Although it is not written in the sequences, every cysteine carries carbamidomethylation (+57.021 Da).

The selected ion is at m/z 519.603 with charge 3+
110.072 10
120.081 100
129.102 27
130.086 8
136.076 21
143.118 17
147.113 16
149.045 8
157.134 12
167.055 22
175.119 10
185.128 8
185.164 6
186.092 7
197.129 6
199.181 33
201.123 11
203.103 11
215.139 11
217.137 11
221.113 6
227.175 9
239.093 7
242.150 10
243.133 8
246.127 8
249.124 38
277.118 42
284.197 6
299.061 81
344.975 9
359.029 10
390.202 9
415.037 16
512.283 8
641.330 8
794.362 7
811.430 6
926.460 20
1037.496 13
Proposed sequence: FELIQN(deam)GIEHLDK
Certainty: 0.99
PTMs: deamidation on N6 | Calculated monoisotopic mass: 1555.7882 Da | Bonds covered: 7 of 12 | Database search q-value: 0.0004 | From protein: Delta giardin (GL50803_0086676, A0A644FAT1) | Protein positions: 43-55 | Precursor neutral mass: 1555.787 Da
Assignments: 110.07 -> imm H; 120.08 -> imm F; 129.10 -> y1-H2O; 130.09 -> y1-NH3; 147.11 -> y1; 199.18 -> LI-CO internal; 215.14 -> EL-CO internal; 227.18 -> LI internal; 242.15 -> IQ internal; 243.13 -> EL internal; 249.12 -> a2; 277.12 -> b2; 390.20 -> b3; 512.28 -> y4; 641.33 -> y5; 811.43 -> y7; 926.46 -> y8; 1037.50 -> y9-NH3

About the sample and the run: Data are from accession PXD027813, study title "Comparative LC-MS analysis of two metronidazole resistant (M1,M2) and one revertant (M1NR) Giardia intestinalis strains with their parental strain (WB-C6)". Organism: Giardia lamblia ATCC 50803. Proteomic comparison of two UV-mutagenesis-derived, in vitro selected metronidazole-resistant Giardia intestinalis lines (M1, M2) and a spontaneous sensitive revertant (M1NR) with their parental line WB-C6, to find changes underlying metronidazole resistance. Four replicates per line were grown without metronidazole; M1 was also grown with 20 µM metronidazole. Sample conditions: material: trophozoite cells; medium: TYI-S-33; strain: WB-C6; genotype: parental, metronidazole sensitive. Protein cleavage by trypsin. Data were collected with HCD fragmentation on Q Exactive Plus.